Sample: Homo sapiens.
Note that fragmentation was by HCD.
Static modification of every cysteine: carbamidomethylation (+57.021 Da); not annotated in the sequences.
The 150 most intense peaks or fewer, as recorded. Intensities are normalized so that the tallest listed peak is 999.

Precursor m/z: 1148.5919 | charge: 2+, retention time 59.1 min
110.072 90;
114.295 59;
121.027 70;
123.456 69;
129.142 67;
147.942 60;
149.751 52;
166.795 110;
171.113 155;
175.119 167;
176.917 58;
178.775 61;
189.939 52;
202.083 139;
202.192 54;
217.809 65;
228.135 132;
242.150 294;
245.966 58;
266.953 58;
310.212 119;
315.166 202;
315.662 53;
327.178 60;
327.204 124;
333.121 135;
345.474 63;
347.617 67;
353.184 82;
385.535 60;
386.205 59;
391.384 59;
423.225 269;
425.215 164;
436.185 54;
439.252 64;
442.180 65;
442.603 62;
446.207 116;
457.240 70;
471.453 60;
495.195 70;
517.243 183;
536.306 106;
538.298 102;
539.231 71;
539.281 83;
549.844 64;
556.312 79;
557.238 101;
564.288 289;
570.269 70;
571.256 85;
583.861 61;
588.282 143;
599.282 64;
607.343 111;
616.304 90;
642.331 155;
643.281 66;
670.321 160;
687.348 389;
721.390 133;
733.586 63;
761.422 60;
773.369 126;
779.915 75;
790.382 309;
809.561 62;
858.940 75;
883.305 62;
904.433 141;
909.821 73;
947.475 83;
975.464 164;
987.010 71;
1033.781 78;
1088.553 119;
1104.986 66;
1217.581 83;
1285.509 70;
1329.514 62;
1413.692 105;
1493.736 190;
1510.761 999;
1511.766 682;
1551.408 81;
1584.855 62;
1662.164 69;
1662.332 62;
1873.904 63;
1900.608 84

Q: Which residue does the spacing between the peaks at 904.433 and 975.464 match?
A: A difference of 71.031 is observed; it matches alanine (A), residue mass 71.037.

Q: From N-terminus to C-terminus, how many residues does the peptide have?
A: Number of residues: 21.

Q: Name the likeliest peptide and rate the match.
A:
1) VAAMSNLVPPVELANPENQFR (0.99)

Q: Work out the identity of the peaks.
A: 175.119 is y1, 564.288 is y4, 790.382 is y6, 904.433 is y7, 975.464 is y8, 1088.553 is y9, 1217.581 is y10, 1510.761 is y13, 171.113 is b2, 242.150 is b3, 687.348 is b7, 1493.736 is y13-NH3, 557.238 is b6-NH3, 670.321 is b7-NH3, 310.212 is internal LVP, 315.166 is internal SNL, 327.204 is internal NLV, 333.121 is internal MSN, 423.225 is internal PPVE, 439.252 is internal PVEL, 446.207 is internal MSNL, 536.306 is internal PPVEL, 607.343 is internal PPVELA, 1511.766 is y13 isotope